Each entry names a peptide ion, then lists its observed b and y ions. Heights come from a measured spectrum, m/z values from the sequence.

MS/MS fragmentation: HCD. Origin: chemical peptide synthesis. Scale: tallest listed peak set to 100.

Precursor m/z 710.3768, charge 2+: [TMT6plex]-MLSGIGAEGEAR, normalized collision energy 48
175.119	91	y1
246.156	100	y2
361.211	91	b1
375.199	4	y3
432.220	40	y4
474.295	33	b2
561.327	28	b3
618.348	65	b4
632.300	4	y6
689.321	8	y7
731.432	12	b5
788.454	29	b6
859.491	10	b7
946.459	8	y10
988.534	3	b8
1045.555	1	b9
1059.543	5	y11
1245.635	2	b11

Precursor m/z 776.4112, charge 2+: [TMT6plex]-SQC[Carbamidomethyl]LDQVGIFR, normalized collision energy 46
175.119	100	y1
317.202	43	b1
322.187	17	y2
435.271	5	y3
445.261	49	b2
492.293	19	y4
591.361	10	y5
605.291	69	b3
718.376	20	b4
719.420	53	y6
833.402	96	b5
947.531	3	y8
961.461	32	b6
1060.529	4	b7
1107.562	3	y9
1117.551	6	b8
1377.703	2	b10

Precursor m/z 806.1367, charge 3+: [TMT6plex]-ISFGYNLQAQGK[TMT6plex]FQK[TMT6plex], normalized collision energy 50
343.254	92	b1
376.276	40	y1
430.286	85	b2
504.334	18	y2
577.355	38	b3
597.374	1	y6++
634.376	100	b4
651.403	20	y3
797.440	35	b5
883.504	16	b12++
911.482	48	b6
1024.567	7	b7
1065.682	3	y5
1152.625	5	b8
1264.778	1	y7

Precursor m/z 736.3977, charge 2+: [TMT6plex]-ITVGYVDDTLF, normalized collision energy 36
166.086	6	y1
279.170	5	y2
343.254	10	b1
444.302	9	b2
543.370	16	b3
600.392	50	b4
763.455	100	b5
862.524	35	b6
977.551	20	b7
1092.578	29	b8
1193.625	10	b9

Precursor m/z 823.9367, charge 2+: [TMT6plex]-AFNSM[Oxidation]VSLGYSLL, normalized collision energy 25
245.186	34	y2
332.218	16	y3
552.303	18	y5
796.386	53	b5
895.455	100	b6
982.487	55	b7
1095.571	63	b8
1152.592	79	b9
1315.655	37	b10
1402.687	24	b11

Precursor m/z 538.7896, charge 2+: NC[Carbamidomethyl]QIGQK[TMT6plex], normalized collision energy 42
275.081	34	b2
376.276	47	y1
403.139	21	b3
504.334	15	y2
561.356	100	y3
674.440	30	y4
802.498	7	y5

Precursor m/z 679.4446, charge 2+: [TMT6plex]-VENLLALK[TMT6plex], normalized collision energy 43
329.239	72	b1
376.276	95	y1
458.281	63	b2
489.360	58	y2
560.397	67	y3
572.324	100	b3
673.481	37	y4
685.408	79	b4
786.565	10	y5
798.492	57	b5
869.529	38	b6
900.608	9	y6
982.613	9	b7
1029.651	11	y7

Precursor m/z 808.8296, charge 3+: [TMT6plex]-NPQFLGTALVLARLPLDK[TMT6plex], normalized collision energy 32
344.213	100	b1
351.223	4	y4++
376.276	79	y1
407.765	1	y5++
441.266	2	b2
491.303	4	y2
569.324	9	b3
577.877	3	y8++
604.387	3	y3
683.953	4	y10++
701.440	32	y4
716.393	8	b4
719.471	3	y11++
769.995	4	y12++
798.506	23	y13++
805.983	20	b13++
814.524	14	y5
829.477	10	b5
855.048	15	y14++
862.525	12	b14++
886.498	2	b6
928.582	12	y15++
967.593	3	b16++
987.546	1	b7
992.611	4	y16++
1025.107	59	b17++
1041.138	88	y17++
1041.662	82	y7
1058.583	4	b8
1154.746	2	y8
1171.667	3	b9
1270.736	2	b10

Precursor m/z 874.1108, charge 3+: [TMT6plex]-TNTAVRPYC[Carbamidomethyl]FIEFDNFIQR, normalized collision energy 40
175.119	100	y1
303.178	14	y2
331.218	27	b1
416.262	9	y3
436.761	11	b6++
445.261	13	b2
546.308	35	b3
563.330	10	y4
617.346	57	b4
646.835	10	b9++
677.373	90	y5
716.414	36	b5
720.369	32	b10++
776.911	21	b11++
792.400	9	y6
841.432	24	b12++
939.468	21	y7
972.480	49	b14++
1029.501	23	b15++
1068.511	18	y8
1181.595	16	y9
1328.663	11	y10
1488.694	7	y11
1748.810	6	y13

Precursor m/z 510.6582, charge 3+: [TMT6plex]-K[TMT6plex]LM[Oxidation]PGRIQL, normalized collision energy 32
132.102	14	y1
260.160	7	y2
294.218	48	b1++
342.214	7	y6++
350.760	52	b2++
424.277	100	b3++
501.315	10	b5++
579.365	3	b6++
586.367	3	y5
635.907	7	b7++
683.420	55	y6
830.455	7	y7

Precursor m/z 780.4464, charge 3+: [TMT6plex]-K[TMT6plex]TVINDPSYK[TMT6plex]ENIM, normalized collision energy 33
150.058	1	y1
263.142	2	y2
294.218	3	b1++
344.742	8	b2++
394.276	24	b3++
450.818	13	b4++
507.839	11	b5++
565.353	100	b6++
587.428	5	b1
605.821	3	y8++
613.879	2	b7++
657.395	4	b8++
688.476	1	b2
787.544	4	b3
863.486	6	y5
900.628	2	b4
917.556	1	b10++
1014.671	3	b5
1026.549	3	y6
1113.581	2	y7
1129.698	10	b6
1210.634	17	y8